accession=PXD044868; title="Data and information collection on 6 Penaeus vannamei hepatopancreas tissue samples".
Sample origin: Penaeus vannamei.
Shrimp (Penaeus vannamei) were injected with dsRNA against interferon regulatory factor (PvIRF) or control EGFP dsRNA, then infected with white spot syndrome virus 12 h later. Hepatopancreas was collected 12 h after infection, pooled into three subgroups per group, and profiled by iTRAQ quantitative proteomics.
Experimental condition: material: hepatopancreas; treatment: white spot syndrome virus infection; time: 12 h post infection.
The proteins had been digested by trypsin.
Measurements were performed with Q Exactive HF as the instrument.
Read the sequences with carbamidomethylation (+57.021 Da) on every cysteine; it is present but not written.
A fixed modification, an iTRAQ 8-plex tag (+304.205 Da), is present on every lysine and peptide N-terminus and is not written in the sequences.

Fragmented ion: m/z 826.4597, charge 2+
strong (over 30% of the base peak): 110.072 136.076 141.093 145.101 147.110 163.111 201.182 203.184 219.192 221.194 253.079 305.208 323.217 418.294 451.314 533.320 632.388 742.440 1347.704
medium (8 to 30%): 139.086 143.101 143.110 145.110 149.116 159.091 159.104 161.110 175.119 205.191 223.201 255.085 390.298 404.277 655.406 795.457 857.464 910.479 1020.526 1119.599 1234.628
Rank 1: LDTFEGSFK
Match probability: 0.95
Bond coverage: 4 of 8; Source protein: Semaphorin-1A (C7M84_015320, A0A3R7NTY2); Position in protein: 395-403; Organism: Penaeus vannamei; Neutral mass: 1650.905 Da; Termini: one end was not made by the enzyme
Identified fragments: 390.30 -> a1+ | 418.29 -> b1+ | 451.31 -> y1+ | 533.32 -> b2+ | 742.44 -> y4+ | 910.48 -> b5+ | 1119.60 -> y7+ | 1234.63 -> y8+